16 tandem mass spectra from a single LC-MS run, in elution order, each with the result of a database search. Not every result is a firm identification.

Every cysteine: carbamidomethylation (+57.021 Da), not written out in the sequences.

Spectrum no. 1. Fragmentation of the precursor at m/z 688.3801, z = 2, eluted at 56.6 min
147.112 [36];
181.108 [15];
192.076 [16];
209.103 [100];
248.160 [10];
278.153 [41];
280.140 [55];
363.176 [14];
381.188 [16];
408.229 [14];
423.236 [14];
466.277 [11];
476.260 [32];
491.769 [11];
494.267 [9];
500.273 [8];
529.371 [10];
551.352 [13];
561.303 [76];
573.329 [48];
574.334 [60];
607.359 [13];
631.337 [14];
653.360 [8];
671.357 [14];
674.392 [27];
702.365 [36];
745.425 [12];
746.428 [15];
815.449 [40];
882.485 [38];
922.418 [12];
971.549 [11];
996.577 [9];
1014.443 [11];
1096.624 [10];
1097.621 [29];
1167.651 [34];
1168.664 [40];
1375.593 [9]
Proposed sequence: AHATIHALPSVMK
Certainty: secure
Formula: C61H102N18O16S
Mass error: +1.1 ppm
Organism: Bdellovibrio bacteriovorus
Observed mass: 1374.746 Da
Fragment annotation:
209.10  b2
561.30  y5
280.14  b3
278.15  y2
1168.66  y11 M+1
815.45  b8
882.49  y8
147.11  y1
702.37  b7
1167.65  y11
476.26  b5-H2O
674.39  y6
381.19  b4
181.11  a2
408.23  b8 2+
423.24  internal HATI
363.18  b4-H2O
631.34  b6
745.43  y7
466.28  a5
1096.62  y10
494.27  b5
500.27  b10 2+

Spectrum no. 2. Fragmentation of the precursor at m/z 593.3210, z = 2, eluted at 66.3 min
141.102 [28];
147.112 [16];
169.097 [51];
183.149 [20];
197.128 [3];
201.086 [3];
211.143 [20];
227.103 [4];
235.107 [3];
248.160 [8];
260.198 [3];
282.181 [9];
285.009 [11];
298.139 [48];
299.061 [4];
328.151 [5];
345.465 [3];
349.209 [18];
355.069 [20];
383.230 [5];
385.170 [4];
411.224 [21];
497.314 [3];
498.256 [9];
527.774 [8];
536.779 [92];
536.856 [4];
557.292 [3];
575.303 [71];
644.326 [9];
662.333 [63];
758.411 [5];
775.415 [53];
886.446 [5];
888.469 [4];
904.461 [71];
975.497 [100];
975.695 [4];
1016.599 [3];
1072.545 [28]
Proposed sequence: IPAELSPETTK
Certainty: secure
Formula: C52H88N12O19
Mass error: -1.2 ppm
Organism: Bdellovibrio bacteriovorus
Observed mass: 1184.627 Da
Fragment annotation:
975.50  y9
536.78  y10 2+
575.30  y5
904.46  y8
662.33  y6
775.42  y7
169.10  internal PA
298.14  internal PAE
1072.55  y10
141.10  internal PA-CO
411.22  b4
211.14  b2
183.15  a2
349.21  y3
147.11  y1
498.26  internal PAELS
644.33  y6-H2O
282.18  b3
248.16  y2
527.77  y10-H2O 2+
383.23  a4
328.15  internal PET
886.45  y8-H2O
227.10  internal PE
557.29  y5-H2O
201.09  internal AE

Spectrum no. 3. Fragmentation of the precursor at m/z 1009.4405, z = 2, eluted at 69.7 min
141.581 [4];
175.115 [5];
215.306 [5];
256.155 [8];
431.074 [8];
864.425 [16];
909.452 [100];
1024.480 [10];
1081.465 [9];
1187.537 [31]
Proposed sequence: VTEDGDDVYDPESGGHIGR
Certainty: uncertain
Observed mass: 2016.866 Da
Fragment annotation:
909.45  y9
1187.54  y11
1024.48  y10

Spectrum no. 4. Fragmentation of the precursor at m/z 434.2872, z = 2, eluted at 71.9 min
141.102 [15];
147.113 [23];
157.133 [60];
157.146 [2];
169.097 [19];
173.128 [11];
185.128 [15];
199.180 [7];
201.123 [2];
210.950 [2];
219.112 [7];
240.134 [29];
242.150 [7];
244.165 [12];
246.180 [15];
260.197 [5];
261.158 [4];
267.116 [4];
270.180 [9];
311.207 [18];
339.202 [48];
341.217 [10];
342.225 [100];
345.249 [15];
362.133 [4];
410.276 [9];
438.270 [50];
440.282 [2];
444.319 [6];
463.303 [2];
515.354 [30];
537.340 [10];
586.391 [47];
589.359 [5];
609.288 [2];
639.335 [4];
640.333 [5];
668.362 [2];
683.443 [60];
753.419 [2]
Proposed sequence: ALPAAVVVK
Certainty: secure
Formula: C41H74N10O10
Mass error: +1.0 ppm
Organism: Bdellovibrio bacteriovorus
Observed mass: 866.560 Da
Fragment annotation:
342.23  y7 2+
157.13  a2
683.44  y7
438.27  internal PAAVV
339.20  internal PAAV
586.39  y6
515.35  y5
240.13  internal PAA
147.11  y1
169.10  internal PA
141.10  internal PA-CO
246.18  y2
185.13  b2
345.25  y3
341.22  internal AAVV
537.34  internal PAAVVV
270.18  internal AVV
242.15  internal AAV
444.32  y4

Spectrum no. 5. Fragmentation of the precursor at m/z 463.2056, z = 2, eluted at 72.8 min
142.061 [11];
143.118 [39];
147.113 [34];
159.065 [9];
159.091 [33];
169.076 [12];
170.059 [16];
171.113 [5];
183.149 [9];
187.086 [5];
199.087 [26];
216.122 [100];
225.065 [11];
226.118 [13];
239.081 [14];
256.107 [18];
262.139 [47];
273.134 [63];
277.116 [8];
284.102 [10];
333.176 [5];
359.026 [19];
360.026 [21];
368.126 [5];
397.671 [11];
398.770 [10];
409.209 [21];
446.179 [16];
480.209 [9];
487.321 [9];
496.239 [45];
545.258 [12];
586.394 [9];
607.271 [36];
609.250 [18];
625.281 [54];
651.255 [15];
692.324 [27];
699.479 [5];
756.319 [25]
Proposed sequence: NWESFDK
Certainty: secure
Formula: C42H56N10O14
Mass error: -1.2 ppm
Organism: Bdellovibrio bacteriovorus
Observed mass: 924.397 Da
Fragment annotation:
273.13  a2
625.28  y5
262.14  y2
496.24  y4
607.27  y5-H2O
147.11  y1
159.09  imm. W
409.21  y3
397.67  y6-NH3 2+
284.10  b2-NH3
Likely interfering peptide: AGPLVIVQK [z=2] - b3 226.12, y4 487.32, y5 586.39, y6 699.48

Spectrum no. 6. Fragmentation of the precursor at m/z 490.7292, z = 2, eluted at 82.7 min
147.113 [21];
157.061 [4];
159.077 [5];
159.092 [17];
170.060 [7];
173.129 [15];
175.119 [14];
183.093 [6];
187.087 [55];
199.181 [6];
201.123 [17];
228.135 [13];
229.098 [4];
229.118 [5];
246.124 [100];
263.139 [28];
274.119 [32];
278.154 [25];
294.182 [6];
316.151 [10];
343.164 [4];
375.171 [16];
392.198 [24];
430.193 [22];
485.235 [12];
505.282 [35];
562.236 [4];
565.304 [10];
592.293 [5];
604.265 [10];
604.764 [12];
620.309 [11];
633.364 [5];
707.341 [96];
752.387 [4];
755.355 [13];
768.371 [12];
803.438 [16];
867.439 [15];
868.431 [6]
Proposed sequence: SWSDLNMK
Certainty: secure
Formula: C42H65N11O14S
Mass error: +0.5 ppm
Organism: Bdellovibrio bacteriovorus
Observed mass: 979.444 Da
Fragment annotation:
246.12  a2
707.34  y6
505.28  y4
274.12  b2
278.15  y2
392.20  y3
430.19  internal SDLN
147.11  y1
201.12  internal DL-CO
159.09  imm. W
375.17  y3-NH3
228.14  internal LN
620.31  y5
316.15  internal SDL
229.12  internal DL
343.16  internal DLN

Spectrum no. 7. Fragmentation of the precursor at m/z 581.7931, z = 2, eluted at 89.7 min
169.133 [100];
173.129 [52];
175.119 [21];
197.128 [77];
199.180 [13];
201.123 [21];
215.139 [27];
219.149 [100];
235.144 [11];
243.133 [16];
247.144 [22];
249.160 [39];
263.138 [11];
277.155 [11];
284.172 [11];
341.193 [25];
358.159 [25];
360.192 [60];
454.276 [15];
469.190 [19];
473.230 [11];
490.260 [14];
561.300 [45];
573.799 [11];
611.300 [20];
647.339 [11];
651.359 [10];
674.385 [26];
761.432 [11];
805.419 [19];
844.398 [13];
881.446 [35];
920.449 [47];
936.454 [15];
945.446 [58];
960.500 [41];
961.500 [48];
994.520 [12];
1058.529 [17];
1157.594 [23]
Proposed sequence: LEDMIASVER
Certainty: secure
Formula: C48H83N13O18S
Mass error: +1.4 ppm
Observed mass: 1161.572 Da
Fragment annotation:
920.45  y8
561.30  y5
215.14  a2
674.39  y6
358.16  b3
175.12  y1
805.42  y7
243.13  b2
490.26  y4
473.23  y4-NH3

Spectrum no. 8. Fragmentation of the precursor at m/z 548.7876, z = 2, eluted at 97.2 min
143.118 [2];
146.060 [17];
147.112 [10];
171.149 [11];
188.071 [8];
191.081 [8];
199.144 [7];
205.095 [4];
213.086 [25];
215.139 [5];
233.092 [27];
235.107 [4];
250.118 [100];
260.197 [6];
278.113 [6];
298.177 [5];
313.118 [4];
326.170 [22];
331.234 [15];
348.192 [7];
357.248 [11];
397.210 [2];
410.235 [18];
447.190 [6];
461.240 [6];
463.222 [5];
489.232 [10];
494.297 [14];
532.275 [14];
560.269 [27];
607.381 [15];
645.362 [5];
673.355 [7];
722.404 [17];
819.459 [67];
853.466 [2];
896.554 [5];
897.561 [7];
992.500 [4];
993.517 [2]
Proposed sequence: NYPDIYALK
Certainty: secure
Formula: C52H77N11O15
Mass error: +0.5 ppm
Organism: Bdellovibrio bacteriovorus
Observed mass: 1095.561 Da
Fragment annotation:
250.12  a2
819.46  y7
560.27  internal PDIYA
213.09  internal PD
326.17  internal PDI
410.24  y7 2+
722.40  y6
331.23  y3
607.38  y5
494.30  y4
147.11  y1
489.23  internal YPDI
348.19  internal IYA
673.36  internal PDIYAL
278.11  b2
260.20  y2
235.11  internal YA

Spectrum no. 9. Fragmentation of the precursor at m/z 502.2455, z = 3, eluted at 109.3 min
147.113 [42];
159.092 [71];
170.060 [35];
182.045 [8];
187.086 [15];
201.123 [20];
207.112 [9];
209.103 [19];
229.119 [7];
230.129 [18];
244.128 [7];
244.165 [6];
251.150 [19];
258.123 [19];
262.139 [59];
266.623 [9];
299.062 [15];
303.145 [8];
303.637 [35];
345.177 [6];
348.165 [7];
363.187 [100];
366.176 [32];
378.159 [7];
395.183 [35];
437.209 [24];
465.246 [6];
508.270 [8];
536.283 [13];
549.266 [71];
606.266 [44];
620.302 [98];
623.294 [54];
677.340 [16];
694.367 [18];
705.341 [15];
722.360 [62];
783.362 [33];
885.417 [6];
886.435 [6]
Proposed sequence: WAHLDVYAWTDK
Certainty: secure
Formula: C72H97N17O19
Mass error: +0.0 ppm
Organism: Bdellovibrio bacteriovorus
Observed mass: 1503.715 Da
Fragment annotation:
363.19  y3
620.30  y5
159.09  imm. W
549.27  y4
722.36  b6
262.14  y2
623.29  b5
147.11  y1
395.18  b3
783.36  y6
366.18  internal HLD
201.12  internal LD-CO
258.12  b2
251.15  internal HL
209.10  internal AH
694.37  a6
230.13  a2
266.62  y4-NH3 2+
303.15  b5-H2O 2+
508.27  b4
244.13  y2-H2O
229.12  internal LD
465.25  internal HLDV
345.18  y3-H2O
885.42  b7

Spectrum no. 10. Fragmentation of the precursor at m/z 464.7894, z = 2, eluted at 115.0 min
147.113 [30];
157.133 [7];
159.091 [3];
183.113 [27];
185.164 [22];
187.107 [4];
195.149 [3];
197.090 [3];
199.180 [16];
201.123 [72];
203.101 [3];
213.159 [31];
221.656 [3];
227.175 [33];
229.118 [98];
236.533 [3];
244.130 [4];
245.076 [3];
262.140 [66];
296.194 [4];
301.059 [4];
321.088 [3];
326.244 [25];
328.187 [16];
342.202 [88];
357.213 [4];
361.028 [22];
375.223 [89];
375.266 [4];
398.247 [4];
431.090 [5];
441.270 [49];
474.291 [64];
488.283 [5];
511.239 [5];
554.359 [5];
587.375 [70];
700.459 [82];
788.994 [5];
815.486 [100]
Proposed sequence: IDILVLDK
Certainty: secure
Formula: C43H77N9O13
Mass error: +0.2 ppm
Organism: Bdellovibrio bacteriovorus
Observed mass: 927.564 Da
Fragment annotation:
815.49  y7
229.12  b2
375.22  y3
342.20  b3
700.46  y6
201.12  a2
587.38  y5
262.14  y2
474.29  y4
441.27  internal DILV
227.18  internal IL
213.16  internal LV
147.11  y1
326.24  internal ILV
185.16  internal LV-CO
328.19  internal VLD
199.18  internal IL-CO
554.36  b5
244.13  y2-H2O
357.21  y3-H2O

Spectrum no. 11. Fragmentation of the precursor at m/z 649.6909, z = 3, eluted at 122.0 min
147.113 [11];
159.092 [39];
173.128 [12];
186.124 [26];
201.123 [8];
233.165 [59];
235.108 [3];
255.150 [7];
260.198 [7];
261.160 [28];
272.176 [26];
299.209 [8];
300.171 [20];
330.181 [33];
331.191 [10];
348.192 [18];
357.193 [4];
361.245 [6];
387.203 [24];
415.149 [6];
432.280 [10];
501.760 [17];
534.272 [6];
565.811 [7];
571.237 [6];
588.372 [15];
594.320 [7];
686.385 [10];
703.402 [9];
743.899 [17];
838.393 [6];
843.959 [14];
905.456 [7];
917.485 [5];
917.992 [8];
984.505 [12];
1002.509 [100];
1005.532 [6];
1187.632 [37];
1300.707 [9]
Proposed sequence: IFSIWLGKPSDDGVATLK
Certainty: secure
Formula: C91H143N21O26
Mass error: -0.2 ppm
Organism: Bdellovibrio bacteriovorus
Observed mass: 1946.051 Da
Fragment annotation:
1002.51  y10
233.17  a2
159.09  imm. W
1187.63  y12
330.18  b3-H2O
261.16  b2
186.12  internal GK
272.18  internal IW-CO
387.20  internal SIW
300.17  internal IW
348.19  b3
743.90  y14 2+
501.76  y10 2+
588.37  y6
843.96  y16 2+
173.13  internal SI-CO
984.51  y10-H2O
147.11  y1
432.28  y4
703.40  y7
1300.71  y13
299.21  internal LGK
201.12  internal SI
917.99  y17 2+ M+1
594.32  y12 2+
905.46  y9
260.20  y2
565.81  y11 2+
534.27  internal FSIW
415.15  internal PSDD
361.25  y3
571.24  internal PSDDGV
917.49  y17 2+
357.19  internal WLG
235.11  internal FS

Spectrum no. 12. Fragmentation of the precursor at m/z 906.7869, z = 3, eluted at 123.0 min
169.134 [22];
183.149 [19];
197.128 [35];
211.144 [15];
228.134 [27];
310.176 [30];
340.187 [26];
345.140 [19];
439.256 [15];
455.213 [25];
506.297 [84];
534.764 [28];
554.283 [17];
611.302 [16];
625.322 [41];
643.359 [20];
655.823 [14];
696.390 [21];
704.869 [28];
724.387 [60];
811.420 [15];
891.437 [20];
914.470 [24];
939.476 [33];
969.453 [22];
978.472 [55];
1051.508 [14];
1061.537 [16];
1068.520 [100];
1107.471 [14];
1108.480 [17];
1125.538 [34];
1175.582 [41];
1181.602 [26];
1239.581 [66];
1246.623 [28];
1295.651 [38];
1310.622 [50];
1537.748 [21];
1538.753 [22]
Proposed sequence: PVLEDGISQEINLANFSTM(+15.99)HPVYK
Certainty: favoured
Next best: VPLEDGISQEINLANFSTM(+15.99)HPVYK (outside chance)
The peaks leave doubt about the order of one residue pair.
Observed mass: 2717.339 Da
Fragment annotation under the best match:
1068.52  b10
506.30  y4
1239.58  y10
724.39  b7
978.47  y8
1310.62  y11
1175.58  y10-CH4SO
1295.65  b12
197.13  b2
1125.54  y9
939.48  b9
310.18  y2
1246.62  y11-CH4SO
228.13  internal IN
1181.60  b11
914.47  y8-CH4SO
1538.75  y13 M+1
169.13  a2
696.39  a7
1537.75  y13
643.36  y5
891.44  y7
345.14  internal SQE
554.28  b5
1061.54  y9-CH4SO
611.30  b6
811.42  b8
439.26  b4

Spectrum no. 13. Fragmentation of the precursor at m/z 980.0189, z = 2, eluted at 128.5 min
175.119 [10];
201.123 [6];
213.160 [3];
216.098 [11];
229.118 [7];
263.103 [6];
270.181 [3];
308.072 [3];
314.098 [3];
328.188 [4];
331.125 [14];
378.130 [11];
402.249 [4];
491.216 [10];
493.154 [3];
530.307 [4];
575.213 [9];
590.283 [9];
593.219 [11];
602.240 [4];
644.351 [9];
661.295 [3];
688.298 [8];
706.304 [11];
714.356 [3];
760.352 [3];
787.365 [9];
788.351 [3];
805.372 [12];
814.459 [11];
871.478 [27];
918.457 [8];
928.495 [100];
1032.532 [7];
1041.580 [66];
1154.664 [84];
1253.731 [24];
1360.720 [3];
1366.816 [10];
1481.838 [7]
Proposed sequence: SQDFDLVIIGGGINGAGVAR
Certainty: secure
Formula: C85H139N25O28
Mass error: +0.6 ppm
Organism: Bdellovibrio bacteriovorus
Observed mass: 1958.023 Da
Fragment annotation:
928.50  y11
1154.66  y13
1041.58  y12
871.48  y10
1253.73  y14
331.13  b3
805.37  b7
706.30  b6
593.22  b5
814.46  y9
216.10  b2
378.13  internal DFD
491.22  internal DFDL
175.12  y1
1366.82  y15
575.21  b5-H2O
644.35  y7
787.37  b7-H2O
688.30  b6-H2O
918.46  b8
229.12  internal DL
1481.84  y16
201.12  internal DL-CO
263.10  internal DF
530.31  y6
402.25  y4
328.19  internal DLV
213.16  internal LV
788.35  b7-NH3
314.10  b3-NH3

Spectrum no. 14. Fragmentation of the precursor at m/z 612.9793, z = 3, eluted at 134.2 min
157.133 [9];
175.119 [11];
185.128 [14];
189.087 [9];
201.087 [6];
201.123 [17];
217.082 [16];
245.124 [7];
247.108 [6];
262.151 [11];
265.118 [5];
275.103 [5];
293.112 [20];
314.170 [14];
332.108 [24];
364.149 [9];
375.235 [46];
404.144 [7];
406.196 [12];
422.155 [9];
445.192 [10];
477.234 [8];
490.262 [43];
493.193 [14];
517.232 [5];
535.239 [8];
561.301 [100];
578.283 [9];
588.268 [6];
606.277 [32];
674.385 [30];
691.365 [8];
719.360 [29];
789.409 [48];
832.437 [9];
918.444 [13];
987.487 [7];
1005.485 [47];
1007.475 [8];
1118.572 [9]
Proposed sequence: LAEYEIISEDIADLSR
Certainty: secure
Formula: C80H129N19O30
Mass error: +0.4 ppm
Observed mass: 1835.916 Da
Fragment annotation:
561.30  y5
789.41  y7
1005.49  y9
375.24  y3
490.26  y4
606.28  b5
674.39  y6
719.36  b6
332.11  internal SED
293.11  internal EY
201.12  internal IS
217.08  internal SE
185.13  b2
314.17  b3
493.19  internal AEYE
918.44  y8
406.20  internal YEI
262.15  y2
175.12  y1
445.19  internal ISED
364.15  internal AEY
189.09  internal SE-CO
157.13  a2
832.44  b7
1118.57  y10
422.16  internal EYE
578.28  a5
477.23  b4
691.37  a6
535.24  internal EYEI
404.14  internal EYE-H2O
245.12  y2-NH3
588.27  b5-H2O
201.09  internal AE
265.12  internal EY-CO
275.10  internal EY-H2O

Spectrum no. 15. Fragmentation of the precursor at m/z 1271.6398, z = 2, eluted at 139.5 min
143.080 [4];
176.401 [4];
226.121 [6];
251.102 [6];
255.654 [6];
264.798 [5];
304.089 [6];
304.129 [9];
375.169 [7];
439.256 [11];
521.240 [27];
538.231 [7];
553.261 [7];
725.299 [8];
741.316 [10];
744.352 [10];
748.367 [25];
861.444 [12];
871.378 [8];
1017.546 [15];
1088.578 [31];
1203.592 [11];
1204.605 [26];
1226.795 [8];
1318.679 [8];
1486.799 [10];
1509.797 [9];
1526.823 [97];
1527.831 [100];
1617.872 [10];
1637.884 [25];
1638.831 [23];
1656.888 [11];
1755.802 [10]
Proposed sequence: ASYYAANFQPLLDAGVLNIMDGAK
Certainty: probable
Formula: C115H176N28O35S
Mass error: +3.0 ppm
Organism: Bdellovibrio bacteriovorus
Observed mass: 2541.265 Da
Fragment annotation:
1527.83  y15 M+1
1526.82  y15
1088.58  y11
521.24  y5
1637.88  y16-NH3
748.37  y7
1017.55  y10
861.44  y8
439.26  internal PLLD
1203.59  y12
741.32  b7
1509.80  y15-NH3
304.13  b3-H2O
871.38  b8-NH3
538.23  b5-H2O
251.10  internal SY
143.08  internal AA

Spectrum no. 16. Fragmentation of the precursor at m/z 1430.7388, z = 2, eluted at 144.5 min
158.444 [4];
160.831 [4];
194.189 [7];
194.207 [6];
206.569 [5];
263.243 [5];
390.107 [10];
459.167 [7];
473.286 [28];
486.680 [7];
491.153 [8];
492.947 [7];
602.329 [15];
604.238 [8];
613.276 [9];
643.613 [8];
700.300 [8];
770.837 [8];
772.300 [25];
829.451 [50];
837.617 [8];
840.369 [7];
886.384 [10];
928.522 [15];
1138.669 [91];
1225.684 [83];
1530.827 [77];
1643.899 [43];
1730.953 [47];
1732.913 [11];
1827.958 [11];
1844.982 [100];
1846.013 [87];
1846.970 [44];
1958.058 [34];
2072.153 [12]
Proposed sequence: LWCDNTLINSLTGFSPLVNIEQGLR
Certainty: probable
Formula: C127H202N34O39S
Mass error: +1.4 ppm
Organism: Bdellovibrio bacteriovorus
Observed mass: 2859.463 Da
Fragment annotation:
1844.98  y17
1138.67  y10
1225.68  y11
1530.83  y14
829.45  y7
1730.95  y16
1643.90  y15
1958.06  y18
473.29  y4
772.30  b6-H2O
602.33  y5
928.52  y8
1827.96  y17-NH3
886.38  b7-NH3
390.11  internal CDN
491.15  internal CDNT

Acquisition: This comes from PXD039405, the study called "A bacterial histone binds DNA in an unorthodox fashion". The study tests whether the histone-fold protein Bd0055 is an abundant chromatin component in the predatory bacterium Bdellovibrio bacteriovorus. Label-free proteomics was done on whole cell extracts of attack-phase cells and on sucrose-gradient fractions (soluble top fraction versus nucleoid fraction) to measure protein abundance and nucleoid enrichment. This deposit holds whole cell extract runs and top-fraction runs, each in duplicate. Recorded for this sample: organism: Bdellovibrio bacteriovorus; material: cells; extract: whole cell extract; method: Q Exactive, HCD, 120 min gradient. Cleavage enzyme: trypsin. Fragmentation technique: HCD.